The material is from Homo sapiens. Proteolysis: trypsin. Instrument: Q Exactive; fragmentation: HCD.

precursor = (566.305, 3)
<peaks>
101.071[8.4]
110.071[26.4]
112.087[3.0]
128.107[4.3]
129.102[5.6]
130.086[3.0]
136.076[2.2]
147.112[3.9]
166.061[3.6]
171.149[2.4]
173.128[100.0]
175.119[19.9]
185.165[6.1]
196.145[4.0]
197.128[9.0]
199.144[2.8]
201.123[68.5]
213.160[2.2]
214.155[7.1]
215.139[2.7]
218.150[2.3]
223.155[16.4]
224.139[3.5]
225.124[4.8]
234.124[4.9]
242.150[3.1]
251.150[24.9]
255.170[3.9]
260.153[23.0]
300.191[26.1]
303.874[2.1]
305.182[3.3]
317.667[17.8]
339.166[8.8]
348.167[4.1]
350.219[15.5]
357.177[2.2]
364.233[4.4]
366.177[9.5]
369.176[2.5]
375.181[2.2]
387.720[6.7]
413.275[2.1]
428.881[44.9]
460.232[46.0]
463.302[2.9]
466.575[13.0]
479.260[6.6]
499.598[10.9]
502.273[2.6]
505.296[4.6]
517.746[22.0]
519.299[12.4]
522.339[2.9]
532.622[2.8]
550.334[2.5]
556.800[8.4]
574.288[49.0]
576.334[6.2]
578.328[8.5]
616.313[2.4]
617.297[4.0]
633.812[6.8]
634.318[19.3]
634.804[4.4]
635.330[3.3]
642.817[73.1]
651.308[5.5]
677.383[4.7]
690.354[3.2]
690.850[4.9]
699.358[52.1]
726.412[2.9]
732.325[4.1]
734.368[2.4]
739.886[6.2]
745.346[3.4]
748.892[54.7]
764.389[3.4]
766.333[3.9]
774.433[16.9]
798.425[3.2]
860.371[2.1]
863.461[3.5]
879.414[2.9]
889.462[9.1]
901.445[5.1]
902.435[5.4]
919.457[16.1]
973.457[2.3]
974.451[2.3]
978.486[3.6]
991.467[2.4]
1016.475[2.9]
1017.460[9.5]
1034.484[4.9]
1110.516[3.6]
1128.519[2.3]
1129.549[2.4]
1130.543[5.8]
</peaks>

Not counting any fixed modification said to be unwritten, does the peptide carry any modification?
No, none.

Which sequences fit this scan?
TVVLHIDGLDDTSRR [very high, 99%]

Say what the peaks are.
Imm-H at 110.071; Imm-R-NH3 at 112.087; VV-CO internal at 171.149; a2 at 173.128; y1 at 175.119; VL-CO internal at 185.165; VV internal at 199.144; b2 at 201.123; VL internal at 213.160; y4-H2O++ at 251.150; y4++ at 260.153; b3 at 300.191; y5++ at 317.667; VLH internal at 350.219; LHI internal at 364.233; y6-H2O++ at 366.177; y6++ at 375.181; b4 at 413.275; y8++ at 460.232; VLHI internal at 463.302; y12+++ at 466.575; LHID internal at 479.260; y13+++ at 499.598; y4-NH3 at 502.273; y9++ at 517.746; y4 at 519.299; a5 at 522.339; y14+++ at 532.622; b5 at 550.334; y10++ at 574.288; y5-H2O at 616.313; y5-NH3 at 617.297; y11-H2O++ at 633.812; y11++ at 642.817; y12-H2O++ at 690.354; y12-NH3++ at 690.850; y12++ at 699.358; y6-NH3 at 732.325; y13-H2O++ at 739.886; y13++ at 748.892; y14++ at 798.425; y8-H2O at 901.445; y8-NH3 at 902.435; y8 at 919.457; y9-H2O at 1016.475; y9-NH3 at 1017.460; y9 at 1034.484; y10-H2O at 1129.549; y10-NH3 at 1130.543